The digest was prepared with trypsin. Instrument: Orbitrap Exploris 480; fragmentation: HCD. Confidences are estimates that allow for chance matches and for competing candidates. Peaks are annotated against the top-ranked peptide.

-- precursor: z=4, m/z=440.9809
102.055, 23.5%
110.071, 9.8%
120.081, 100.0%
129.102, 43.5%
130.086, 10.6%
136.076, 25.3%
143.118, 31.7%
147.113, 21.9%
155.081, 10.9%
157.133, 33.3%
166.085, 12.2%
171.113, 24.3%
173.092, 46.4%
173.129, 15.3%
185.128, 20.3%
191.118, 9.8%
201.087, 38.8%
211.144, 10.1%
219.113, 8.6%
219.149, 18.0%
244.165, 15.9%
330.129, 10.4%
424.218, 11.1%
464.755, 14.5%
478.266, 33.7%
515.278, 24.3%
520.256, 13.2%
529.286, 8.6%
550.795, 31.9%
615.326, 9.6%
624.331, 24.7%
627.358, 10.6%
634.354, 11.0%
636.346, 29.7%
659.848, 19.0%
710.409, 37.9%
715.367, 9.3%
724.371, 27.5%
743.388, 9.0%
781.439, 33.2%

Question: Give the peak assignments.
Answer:
147.113 y1 +K
478.266 y4 +PSF
615.326 y5 +H
743.388 y6 +Q
464.755 y8 2+ +GK
515.278 y9 2+ +T
550.795 y10 2+ +A
624.331 y11 2+ +F
659.848 y12 2+ +A
724.371 y13 2+ +E
185.128 b2 +IA
129.102 y1-H2O
130.086 y1-NH3
715.367 y13-H2O 2+
157.133 a2
155.081 int AT-H2O
173.092 int AT
191.118 int AF-CO
201.087 int AE
219.113 int AF
330.129 int AEE
102.055 Imm-E
110.071 Imm-H
120.081 Imm-F

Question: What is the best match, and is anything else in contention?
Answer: IAEEAFATGKQHPSFK [almost certain]

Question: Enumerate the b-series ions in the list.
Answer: b2.

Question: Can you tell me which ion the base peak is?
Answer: The ion at m/z 120.081 is Imm-F, corresponding to the immonium ion of phenylalanine.

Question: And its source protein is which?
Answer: Large ribosomal subunit protein bL19 (rplS, Q8A4V8, Bacteroides thetaiotaomicron), residues 6 to 21 (not unique: other genes encoding it, 2).

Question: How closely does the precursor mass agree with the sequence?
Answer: We calculate m/z 440.9796, so the error is +2.9 ppm.